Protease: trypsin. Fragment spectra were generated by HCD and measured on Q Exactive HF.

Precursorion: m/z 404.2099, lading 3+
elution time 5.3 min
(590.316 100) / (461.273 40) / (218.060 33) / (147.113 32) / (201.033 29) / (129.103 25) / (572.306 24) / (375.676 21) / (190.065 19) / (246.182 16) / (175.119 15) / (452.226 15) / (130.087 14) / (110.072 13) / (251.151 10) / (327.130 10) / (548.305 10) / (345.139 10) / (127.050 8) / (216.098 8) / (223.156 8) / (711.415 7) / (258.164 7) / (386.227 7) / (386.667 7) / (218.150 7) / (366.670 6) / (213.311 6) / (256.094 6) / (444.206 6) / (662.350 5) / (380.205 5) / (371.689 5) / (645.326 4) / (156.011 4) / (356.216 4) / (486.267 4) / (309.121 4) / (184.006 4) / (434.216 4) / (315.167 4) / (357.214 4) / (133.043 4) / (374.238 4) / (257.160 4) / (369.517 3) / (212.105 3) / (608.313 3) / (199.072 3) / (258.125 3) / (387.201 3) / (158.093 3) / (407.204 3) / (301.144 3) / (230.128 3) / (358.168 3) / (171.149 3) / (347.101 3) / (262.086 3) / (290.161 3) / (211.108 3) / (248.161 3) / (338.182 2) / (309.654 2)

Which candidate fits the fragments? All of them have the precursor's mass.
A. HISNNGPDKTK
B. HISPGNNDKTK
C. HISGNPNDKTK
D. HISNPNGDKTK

D
Tally of matched b and y ions: 6 for A, 4 for B, 4 for C and 8 for D.

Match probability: 0.99
Peak identities: y1 147.113; y2 248.161; y5 548.305; y6 662.350; y7^2 380.205; b2 251.151; b3 338.182; b4 452.226; y1-H2O 129.103; y1-NH3 130.087; y6-NH3 645.326; y7-NH3^2 371.689; b4-H2O 434.216; a2 223.156; ISN internal 315.167; H immonium 110.072